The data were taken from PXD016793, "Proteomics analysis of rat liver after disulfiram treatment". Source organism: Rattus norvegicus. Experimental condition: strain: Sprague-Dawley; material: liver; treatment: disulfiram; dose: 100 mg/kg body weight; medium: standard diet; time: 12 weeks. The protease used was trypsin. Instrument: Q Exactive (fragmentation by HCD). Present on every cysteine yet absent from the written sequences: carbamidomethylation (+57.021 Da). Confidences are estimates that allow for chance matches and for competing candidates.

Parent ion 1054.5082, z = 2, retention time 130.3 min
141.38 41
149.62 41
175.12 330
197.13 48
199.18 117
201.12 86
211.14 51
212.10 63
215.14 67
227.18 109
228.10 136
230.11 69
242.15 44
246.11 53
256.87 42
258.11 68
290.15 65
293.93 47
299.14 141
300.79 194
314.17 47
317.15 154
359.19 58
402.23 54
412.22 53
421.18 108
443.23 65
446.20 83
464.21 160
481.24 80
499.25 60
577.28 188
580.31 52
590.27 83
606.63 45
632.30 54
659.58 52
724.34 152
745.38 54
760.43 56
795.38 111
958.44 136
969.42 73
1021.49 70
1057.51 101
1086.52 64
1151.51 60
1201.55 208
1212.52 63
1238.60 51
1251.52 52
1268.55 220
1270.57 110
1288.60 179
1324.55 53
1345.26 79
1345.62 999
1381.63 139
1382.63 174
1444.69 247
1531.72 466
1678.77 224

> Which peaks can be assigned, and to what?
y(1): 175.12
b(2): 201.12
internal-GTA-18: 212.10
internal-SGT-18: 228.10
internal-GTA: 230.11
internal-SGT: 246.11
y(2): 290.15
internal-SGTA: 317.15
b(4): 359.19
b(5)-18: 412.22
y(3): 421.18
y(5): 577.28
y(6): 724.34
b(8)-18: 745.38
y(7): 795.38
y(8): 958.44
y(9): 1057.51
y(11): 1201.55
y(12)-18: 1270.57
y(12): 1288.60
y(13): 1345.62
y(14): 1444.69
b(16): 1531.72
y(16): 1678.77

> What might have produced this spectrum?
ISGTAFSVGSGSVYAFGVMDR 99%